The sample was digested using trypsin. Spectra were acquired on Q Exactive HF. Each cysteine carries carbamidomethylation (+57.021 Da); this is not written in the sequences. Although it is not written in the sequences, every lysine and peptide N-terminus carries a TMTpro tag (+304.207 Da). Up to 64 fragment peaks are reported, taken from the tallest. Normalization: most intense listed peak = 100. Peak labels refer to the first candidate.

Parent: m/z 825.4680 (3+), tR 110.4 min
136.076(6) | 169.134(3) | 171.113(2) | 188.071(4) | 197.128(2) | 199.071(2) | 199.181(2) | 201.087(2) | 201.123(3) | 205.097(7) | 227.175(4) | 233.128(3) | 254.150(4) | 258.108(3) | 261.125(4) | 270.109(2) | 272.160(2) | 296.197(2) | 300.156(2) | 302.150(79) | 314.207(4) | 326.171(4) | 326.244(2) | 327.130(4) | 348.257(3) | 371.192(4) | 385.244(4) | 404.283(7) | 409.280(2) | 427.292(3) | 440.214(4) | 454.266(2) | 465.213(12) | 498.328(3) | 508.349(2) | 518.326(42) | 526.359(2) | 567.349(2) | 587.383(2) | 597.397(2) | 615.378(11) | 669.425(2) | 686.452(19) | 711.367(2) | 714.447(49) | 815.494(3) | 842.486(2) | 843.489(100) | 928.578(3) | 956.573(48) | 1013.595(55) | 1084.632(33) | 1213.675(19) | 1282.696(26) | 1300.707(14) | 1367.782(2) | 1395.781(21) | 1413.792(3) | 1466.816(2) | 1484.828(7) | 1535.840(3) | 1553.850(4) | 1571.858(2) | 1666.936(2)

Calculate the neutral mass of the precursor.
2473.382 Da, found by subtracting 1.00728 from the m/z and multiplying the difference by 3.

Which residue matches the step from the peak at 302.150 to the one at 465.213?
Subtraction gives 163.063, which matches the residue mass of tyrosine (Y) (163.063).

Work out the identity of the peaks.
  843.49 b5
  302.15 y2
  1013.60 b7
  714.45 b4
  956.57 b6
  518.33 b2
  1084.63 b8
  1282.70 b10-H2O
  1395.78 b11-H2O
  1213.68 b9
  686.45 a4
  1300.71 b10
  465.21 y3
  615.38 b3
  404.28 b1
  1484.83 b12
  205.10 y1
  136.08 imm. Y
  1553.85 b13-H2O
  440.21 int(NPVE)
  227.18 int(LL)
  314.21 int(SLL)
  326.17 int(PVE)
  261.13 int(YP)
  254.15 int(SLA-H2O)
  371.19 int(EIGA)
  385.24 int(LASL)
  1413.79 b11
  815.49 a5
  258.11 int(GAE)
  169.13 int(PV-CO)
  427.29 int(SLLI)
  201.12 int(SL)
  233.13 int(YP-CO)
  928.58 a6
  1571.86 b13
  201.09 int(AE)
  272.16 int(SLA)
  1466.82 b12-H2O
  300.16 int(EIG)
  326.24 int(LIV)
  197.13 int(PV)
  296.20 int(SLL-H2O)
  199.18 int(LL-CO)
  1666.94 b14-H2O
  587.38 a3
  171.11 int(IG)

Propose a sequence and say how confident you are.
  VNPVEIGAESLASLLIVYPW (0.99)

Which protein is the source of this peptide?
Globin a1 (Hbb-b1, Q62669), residues 19 to 38 (not unique: other genes encoding it, 1).

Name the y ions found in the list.
y1, y2 and y3.